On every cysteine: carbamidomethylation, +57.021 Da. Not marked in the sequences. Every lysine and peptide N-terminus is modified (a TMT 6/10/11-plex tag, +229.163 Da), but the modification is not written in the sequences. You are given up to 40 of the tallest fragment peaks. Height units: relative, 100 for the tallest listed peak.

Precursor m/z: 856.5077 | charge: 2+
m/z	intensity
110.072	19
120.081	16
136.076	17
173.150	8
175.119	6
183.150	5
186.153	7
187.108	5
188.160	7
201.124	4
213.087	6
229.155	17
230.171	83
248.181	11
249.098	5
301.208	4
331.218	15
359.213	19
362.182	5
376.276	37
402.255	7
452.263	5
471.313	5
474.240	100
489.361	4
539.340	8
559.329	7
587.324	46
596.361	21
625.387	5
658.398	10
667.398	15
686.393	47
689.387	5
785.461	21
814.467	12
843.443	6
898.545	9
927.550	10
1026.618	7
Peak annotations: y1 +K (376.276) | y2 +Y (539.340) | y3 +G (596.361) | y4 +A (667.398) | y5 +F (814.467) | y6 +I (927.550) | y7 +V (1026.618) | b1 +E (359.213) | b2 +D (474.240) | b3 +L (587.324) | b4 +V (686.393) | b5 +V (785.461) | b6 +I (898.545) | a1 (331.218) | a3 (559.329) | a4 (658.398) | imm. F (120.081) | imm. Y (136.076) | cleaved tag (230.171)
Likeliest peptide: EDLVVIFAGYK
Estimated probability: 99%
Other possibilities: n/a
Modified residues: only the fixed ones
Monoisotopic mass: 1710.9962 Da
Matched intensity: 77%
From protein: CbbX (cbbx, Q4G379)
Organism: Emiliania huxleyi
Precursor neutral mass: 1711.001 Da

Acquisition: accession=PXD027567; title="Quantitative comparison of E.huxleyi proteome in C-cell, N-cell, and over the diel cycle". Sample from Emiliania huxleyi. The protease here was trypsin. Precursors were fragmented using HCD; instrument: Q Exactive HF.